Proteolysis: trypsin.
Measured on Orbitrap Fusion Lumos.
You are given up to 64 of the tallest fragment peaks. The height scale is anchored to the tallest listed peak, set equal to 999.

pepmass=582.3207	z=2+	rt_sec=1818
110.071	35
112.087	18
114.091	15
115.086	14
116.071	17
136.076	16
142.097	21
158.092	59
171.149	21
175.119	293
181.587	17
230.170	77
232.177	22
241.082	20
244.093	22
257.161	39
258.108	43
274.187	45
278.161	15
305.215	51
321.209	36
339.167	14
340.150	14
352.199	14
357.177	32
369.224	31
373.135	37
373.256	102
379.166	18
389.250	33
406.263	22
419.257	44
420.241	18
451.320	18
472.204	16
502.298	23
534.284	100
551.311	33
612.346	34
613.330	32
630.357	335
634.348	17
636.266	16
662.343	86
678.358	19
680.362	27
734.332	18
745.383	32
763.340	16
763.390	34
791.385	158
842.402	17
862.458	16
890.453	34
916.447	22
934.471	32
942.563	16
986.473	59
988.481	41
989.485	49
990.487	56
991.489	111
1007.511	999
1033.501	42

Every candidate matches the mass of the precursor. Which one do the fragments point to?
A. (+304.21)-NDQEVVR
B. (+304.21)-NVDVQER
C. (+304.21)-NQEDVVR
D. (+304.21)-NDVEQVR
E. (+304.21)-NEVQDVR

A

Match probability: 0.99
Peaks accounted for:
175.119,y1
274.187,y2
373.256,y3
502.298,y4
630.357,y5
745.383,y6
419.257,b1
534.284,b2
662.343,b3
791.385,b4
890.453,b5
158.092,y1-NH3
257.161,y2-NH3
612.346,y5-H2O
613.330,y5-NH3
634.348,a3
763.390,a4
862.458,a5
339.167,internal QEV-H2O
357.177,internal QEV
373.135,internal DQE
472.204,internal DQEV
112.087,immonium R-NH3
305.215,tag ion